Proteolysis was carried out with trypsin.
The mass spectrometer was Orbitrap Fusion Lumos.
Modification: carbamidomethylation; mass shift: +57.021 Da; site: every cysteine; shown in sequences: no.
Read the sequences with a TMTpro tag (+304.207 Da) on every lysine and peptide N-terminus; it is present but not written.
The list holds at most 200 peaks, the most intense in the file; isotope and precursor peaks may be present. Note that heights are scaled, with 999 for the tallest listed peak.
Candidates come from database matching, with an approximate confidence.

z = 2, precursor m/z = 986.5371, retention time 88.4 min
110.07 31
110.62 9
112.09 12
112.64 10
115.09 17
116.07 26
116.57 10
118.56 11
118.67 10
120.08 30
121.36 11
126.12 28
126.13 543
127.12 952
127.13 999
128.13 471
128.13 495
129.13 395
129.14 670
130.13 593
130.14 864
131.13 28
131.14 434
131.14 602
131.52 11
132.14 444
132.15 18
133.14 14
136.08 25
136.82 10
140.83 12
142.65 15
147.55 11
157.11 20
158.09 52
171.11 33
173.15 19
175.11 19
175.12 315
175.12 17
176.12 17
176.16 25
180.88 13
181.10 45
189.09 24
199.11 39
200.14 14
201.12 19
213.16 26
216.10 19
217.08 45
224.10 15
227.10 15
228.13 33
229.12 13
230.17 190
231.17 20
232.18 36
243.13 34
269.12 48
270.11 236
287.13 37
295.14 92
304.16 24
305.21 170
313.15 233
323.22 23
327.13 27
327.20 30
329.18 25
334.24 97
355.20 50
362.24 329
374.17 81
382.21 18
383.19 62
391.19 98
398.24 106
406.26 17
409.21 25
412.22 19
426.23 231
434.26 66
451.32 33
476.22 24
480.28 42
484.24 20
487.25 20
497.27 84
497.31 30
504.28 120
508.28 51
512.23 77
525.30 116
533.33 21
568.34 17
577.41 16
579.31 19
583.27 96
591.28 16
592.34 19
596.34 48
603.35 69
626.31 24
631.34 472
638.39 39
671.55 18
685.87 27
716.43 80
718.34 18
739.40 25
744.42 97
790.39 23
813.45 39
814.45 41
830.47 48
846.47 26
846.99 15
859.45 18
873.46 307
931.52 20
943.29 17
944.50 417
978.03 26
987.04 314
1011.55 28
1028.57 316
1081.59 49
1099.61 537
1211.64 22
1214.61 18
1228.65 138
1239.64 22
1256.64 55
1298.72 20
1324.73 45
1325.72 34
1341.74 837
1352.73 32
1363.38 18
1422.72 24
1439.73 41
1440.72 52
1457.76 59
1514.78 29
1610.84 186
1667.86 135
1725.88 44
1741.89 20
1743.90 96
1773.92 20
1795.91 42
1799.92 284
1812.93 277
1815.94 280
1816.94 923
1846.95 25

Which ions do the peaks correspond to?
175.12,y1 +R
304.16,y2 +E
391.19,y3 +S
504.28,y4 +I
603.35,y5 +V
716.43,y6 +L
830.47,y7 +N
931.52,y8 +T
1028.57,y9 +P
1099.61,y10 +A
1228.65,y11 +E
1341.74,y12 +L
1610.84,y15 +PGD
362.24,b1 +G
631.34,b4 +PGD
744.42,b5 +L
873.46,b6 +E
944.50,b7 +A
1256.64,b10 +PTN
157.11,y1-18
158.09,y1-17
287.13,y2-17
374.17,y3-17
487.25,y4-17
813.45,y7-17
1011.55,y9-17
1081.59,y10-18
1439.73,y13-17
334.24,a1
171.11,int PT-28
181.10,int PT-18
189.09,int SE-28
199.11,int PT
200.14,int NL-28
201.12,int IS
213.16,int LV
216.10,int TN
217.08,int SE
228.13,int NL
229.12,int DL
243.13,int LE
270.11,int PGD
295.14,int PTN-18
313.15,int PTN
327.20,int NLV
329.18,int TNL
383.19,int PGDL
426.23,int PTNL
512.23,int PGDLE
525.30,int PTNLV
583.27,int PGDLEA
638.39,int PTNLVI
112.09,immonium R-17
305.21,whole tag
126.12,reporter
126.13,reporter
127.12,reporter
127.13,reporter
128.13,reporter
128.13,reporter
129.13,reporter
129.14,reporter
130.13,reporter
130.14,reporter
131.13,reporter
131.14,reporter
131.14,reporter
132.14,reporter
132.15,reporter
133.14,reporter
176.12,y1 iso1

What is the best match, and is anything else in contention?
GPGDLEAPTNLVISER, almost certain, 99%

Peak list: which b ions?
b1, b4, b5, b6, b7 and b10.